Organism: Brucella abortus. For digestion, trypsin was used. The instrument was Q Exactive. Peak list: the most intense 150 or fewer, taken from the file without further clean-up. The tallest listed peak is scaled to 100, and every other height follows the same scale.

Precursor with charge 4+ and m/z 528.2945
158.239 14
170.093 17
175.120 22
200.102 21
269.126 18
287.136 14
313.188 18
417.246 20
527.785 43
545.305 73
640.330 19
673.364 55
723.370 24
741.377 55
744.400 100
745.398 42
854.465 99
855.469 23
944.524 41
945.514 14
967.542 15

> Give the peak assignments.
744.40 y6
854.47 b8
545.31 y4
673.36 y5
741.38 b7
745.40 y6 M+1
944.52 y8
723.37 b7-H2O
855.47 b8 M+1
175.12 y1
200.10 int AQ
417.25 y3
640.33 b6
313.19 int IAQ
967.54 b9
287.14 y2-NH3

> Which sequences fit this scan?
* KPEVDATLIAQSIAQQLER	99%

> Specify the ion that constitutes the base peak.
Assignment for m/z 744.400: y6, i.e. the last 6 residues (AQQLER), charge 1+.

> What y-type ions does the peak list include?
y1, y3, y4, y5, y6 and y8.

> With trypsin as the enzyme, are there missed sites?
Count: 0.

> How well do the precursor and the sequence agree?
The computed m/z is 528.2930; the error is therefore +2.8 ppm.